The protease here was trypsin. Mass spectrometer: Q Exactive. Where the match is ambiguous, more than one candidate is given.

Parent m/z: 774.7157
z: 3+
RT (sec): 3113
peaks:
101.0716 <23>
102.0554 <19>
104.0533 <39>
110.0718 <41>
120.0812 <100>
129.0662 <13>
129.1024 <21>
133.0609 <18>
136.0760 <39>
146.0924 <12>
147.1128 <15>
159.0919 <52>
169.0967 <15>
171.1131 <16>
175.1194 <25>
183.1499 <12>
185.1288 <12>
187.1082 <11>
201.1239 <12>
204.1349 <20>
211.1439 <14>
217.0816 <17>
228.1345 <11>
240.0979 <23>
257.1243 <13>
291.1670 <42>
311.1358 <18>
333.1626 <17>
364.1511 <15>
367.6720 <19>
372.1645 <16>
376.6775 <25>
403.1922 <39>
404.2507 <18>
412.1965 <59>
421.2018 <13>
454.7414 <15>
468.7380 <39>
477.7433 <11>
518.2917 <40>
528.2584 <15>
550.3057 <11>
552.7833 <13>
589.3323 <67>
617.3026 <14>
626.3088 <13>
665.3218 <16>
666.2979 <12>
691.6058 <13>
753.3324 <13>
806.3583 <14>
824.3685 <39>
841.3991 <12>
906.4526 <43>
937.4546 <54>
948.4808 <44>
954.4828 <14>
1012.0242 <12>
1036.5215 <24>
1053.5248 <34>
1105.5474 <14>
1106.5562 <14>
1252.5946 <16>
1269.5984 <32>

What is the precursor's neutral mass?
From (m/z − 1.00728) × 3 we get 2321.125 Da.

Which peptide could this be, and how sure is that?
1. QQAAFHSALVSEFMWANLSGK (very strong, 99%)

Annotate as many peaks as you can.
101.0716,a1
102.0554,imm E
104.0533,imm M
110.0718,imm H
120.0812,imm F
129.1024,y1-18
147.1128,y1
159.0919,imm W
185.1288,int AL
187.1082,y2-17
201.1239,int LS
204.1349,y2
217.0816,int SE
228.1345,int NL
240.0979,b2-17
257.1243,b2
291.1670,y3
311.1358,b3-17
333.1626,b6-18^2
364.1511,int SEF
372.1645,int FHS
376.6775,b7-18^2
404.2507,y4
412.1965,b8-18^2
421.2018,b8^2
468.7380,b9-18^2
477.7433,b9^2
518.2917,y5
528.2584,b5-18
589.3323,y6
626.3088,b12-18^2
665.3218,b6-18
666.2979,b6-17
753.3324,b7-17
824.3685,b8-17
841.3991,b8
906.4526,y8
937.4546,b9-17
954.4828,b9
1036.5215,b10-17
1053.5248,y9
1252.5946,b12-17

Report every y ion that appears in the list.
y1, y2, y3, y4, y5, y6, y8 and y9.

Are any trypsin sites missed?
Zero missed sites.